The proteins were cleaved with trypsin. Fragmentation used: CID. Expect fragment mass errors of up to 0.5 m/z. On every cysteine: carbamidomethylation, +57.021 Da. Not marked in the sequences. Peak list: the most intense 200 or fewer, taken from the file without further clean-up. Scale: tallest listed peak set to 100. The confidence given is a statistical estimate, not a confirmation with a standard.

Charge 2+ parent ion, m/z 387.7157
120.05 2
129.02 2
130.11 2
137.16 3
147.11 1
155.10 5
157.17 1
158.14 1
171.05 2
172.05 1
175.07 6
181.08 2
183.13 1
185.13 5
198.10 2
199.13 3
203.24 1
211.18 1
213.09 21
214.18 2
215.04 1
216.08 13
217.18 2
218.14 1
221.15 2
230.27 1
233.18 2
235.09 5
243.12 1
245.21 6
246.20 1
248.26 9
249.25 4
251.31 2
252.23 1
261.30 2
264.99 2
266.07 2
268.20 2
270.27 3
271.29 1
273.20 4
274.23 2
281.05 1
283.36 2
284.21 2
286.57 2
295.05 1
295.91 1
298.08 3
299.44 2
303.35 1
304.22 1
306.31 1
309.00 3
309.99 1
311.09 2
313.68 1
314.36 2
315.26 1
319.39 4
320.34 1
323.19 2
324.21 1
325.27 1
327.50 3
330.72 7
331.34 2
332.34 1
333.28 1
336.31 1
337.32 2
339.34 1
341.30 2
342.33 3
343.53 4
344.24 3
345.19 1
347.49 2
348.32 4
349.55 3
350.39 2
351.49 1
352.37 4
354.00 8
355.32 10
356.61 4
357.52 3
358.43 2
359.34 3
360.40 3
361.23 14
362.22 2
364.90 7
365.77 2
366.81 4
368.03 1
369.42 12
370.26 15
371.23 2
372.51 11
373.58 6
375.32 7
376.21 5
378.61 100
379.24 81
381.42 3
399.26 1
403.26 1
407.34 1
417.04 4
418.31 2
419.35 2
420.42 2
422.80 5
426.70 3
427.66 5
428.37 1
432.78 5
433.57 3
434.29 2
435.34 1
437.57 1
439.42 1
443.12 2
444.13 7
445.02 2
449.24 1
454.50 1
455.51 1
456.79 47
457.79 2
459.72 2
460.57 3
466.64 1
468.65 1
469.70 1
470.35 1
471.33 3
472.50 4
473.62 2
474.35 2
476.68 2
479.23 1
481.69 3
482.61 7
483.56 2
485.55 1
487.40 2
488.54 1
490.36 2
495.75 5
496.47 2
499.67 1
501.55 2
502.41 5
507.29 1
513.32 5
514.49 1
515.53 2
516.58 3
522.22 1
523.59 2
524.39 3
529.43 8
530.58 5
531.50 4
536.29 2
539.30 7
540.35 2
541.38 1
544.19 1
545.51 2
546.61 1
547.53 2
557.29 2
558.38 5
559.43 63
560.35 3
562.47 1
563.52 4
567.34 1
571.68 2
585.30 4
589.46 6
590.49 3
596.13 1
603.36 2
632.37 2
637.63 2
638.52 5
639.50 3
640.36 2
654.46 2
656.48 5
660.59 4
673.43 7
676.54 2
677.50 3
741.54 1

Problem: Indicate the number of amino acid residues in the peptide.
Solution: 7 amino acid residues.

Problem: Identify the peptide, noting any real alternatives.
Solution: TNGFSLK(+8) (very high)

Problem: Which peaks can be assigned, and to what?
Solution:
- 120.05: imm. F
- 155.10: y1
- 199.13: b2-NH3
- 216.08: b2
- 245.21: a3
- 273.20: b3
- 355.32: y3
- 378.61: prec-H2O++
- 502.41: y4
- 559.43: y5
- 560.35: y5 13C
- 673.43: y6

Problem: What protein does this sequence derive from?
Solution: Poly(ribitol-phosphate) beta-N-acetylglucosaminyltransferase TarS (tarS, A0A0H3JPC6), residues 260 to 266.

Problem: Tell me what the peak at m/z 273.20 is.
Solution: The peak at m/z 273.20 is b3: the first 3 residues (TNG), charge 1+.

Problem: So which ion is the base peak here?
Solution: The annotation at m/z 378.61 is prec-H2O++, which stands for the whole peptide after loss of water.